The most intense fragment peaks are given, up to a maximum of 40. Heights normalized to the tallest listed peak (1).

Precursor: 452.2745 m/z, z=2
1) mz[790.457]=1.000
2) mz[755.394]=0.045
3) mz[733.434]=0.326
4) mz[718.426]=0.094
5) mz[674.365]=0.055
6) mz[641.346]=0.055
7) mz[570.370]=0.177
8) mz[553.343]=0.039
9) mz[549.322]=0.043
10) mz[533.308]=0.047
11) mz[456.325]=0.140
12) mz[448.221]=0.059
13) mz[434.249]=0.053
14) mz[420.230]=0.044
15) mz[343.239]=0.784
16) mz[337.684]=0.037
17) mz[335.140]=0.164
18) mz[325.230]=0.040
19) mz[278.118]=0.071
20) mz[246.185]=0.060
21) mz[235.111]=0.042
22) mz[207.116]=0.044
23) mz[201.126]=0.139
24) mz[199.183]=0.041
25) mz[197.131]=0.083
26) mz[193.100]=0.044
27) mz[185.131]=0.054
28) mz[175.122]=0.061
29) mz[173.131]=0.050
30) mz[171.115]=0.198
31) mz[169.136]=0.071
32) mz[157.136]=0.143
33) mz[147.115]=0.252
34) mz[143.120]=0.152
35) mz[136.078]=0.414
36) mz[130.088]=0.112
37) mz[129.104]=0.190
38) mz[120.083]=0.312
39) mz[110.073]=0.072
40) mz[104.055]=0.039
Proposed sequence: LGYNLPVK
Chance of being right: 0.99
Alternative assignments: none found
PTMs: none
Mass error: +13.1 ppm
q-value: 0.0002
Precursor neutral mass: 902.534 Da
Identified fragments:
129.104 → y(1)-H2O
130.088 → y(1)-NH3
136.078 → immonium Y
143.120 → a(2)
147.115 → y(1)
169.136 → int. PV-CO
171.115 → b(2)
197.131 → int. PV
246.185 → y(2)
278.118 → int. YN
325.230 → y(3)-H2O
335.140 → int. GYN
343.239 → y(3)
420.230 → a(4)
448.221 → b(4)
456.325 → y(4)
553.343 → y(5)-NH3
570.370 → y(5)
733.434 → y(6)
790.457 → y(7)

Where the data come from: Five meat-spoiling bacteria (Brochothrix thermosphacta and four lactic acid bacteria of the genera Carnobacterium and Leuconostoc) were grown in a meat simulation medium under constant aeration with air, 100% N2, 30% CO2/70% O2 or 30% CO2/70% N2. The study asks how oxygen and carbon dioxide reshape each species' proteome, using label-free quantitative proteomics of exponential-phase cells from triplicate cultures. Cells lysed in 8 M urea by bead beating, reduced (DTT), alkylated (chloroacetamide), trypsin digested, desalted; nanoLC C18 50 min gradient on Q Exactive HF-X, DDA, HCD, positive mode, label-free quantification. The sample: material: bacterial cells; medium: meat simulation medium; time: exponential growth phase. Digestion enzyme: trypsin. Fragmentation by HCD; spectra measured on Q Exactive HF-X.